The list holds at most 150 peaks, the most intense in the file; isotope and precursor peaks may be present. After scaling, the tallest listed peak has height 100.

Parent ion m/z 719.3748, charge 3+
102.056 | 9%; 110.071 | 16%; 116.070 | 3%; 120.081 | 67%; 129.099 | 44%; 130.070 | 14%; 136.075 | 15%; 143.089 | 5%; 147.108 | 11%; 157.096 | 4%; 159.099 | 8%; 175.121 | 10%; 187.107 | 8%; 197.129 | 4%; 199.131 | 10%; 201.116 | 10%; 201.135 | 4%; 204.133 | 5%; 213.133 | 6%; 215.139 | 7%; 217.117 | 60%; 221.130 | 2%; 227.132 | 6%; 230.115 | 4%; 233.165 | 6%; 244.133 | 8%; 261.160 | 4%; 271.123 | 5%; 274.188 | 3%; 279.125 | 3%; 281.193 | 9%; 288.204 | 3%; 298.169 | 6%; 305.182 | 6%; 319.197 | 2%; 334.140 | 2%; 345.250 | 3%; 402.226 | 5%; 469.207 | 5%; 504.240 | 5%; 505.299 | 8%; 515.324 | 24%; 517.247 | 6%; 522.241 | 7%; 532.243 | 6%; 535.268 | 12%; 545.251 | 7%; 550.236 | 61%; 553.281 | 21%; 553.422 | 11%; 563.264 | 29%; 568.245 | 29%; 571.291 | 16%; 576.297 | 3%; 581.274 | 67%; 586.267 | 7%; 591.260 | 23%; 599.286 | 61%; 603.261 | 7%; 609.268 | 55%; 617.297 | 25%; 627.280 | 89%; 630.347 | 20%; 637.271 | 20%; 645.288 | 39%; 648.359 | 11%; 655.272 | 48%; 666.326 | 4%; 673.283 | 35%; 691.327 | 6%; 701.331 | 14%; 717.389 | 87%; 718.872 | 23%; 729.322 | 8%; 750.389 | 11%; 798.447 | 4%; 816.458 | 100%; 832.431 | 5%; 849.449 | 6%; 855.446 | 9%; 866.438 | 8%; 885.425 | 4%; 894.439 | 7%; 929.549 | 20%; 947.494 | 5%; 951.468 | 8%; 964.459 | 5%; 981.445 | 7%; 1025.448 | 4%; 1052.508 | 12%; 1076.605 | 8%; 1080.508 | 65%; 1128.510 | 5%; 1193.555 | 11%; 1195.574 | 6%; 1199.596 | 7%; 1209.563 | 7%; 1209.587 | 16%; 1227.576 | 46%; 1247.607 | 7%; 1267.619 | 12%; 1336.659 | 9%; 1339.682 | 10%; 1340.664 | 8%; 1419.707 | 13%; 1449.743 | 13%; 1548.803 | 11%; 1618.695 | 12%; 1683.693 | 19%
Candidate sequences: {"VGNTQHLGSGEFIVSDLNLR": "99%"}
Mods: none
Calculated monoisotopic mass: 2155.1022 Da
Mass error: +0.2 ppm
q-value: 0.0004
Stretches of unproven order: V1-G2, N3-L7, G8-S9, L17-N18
Matched peaks: {"102.056": "imm. E", "110.071": "imm. H", "120.081": "imm. F", "157.096": "b2", "175.121": "y1", "288.204": "y2", "334.140": "int. GEF", "515.324": "y4", "532.243": "b11-NH3++", "630.347": "y5", "717.389": "y6", "750.389": "b7", "798.447": "y7-H2O", "816.458": "y7", "894.439": "b9", "929.549": "y8", "951.468": "b10", "1052.508": "a11", "1076.605": "y9", "1080.508": "b11", "1209.563": "b12-H2O", "1227.576": "b12", "1340.664": "b13"}

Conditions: The sample was digested using trypsin.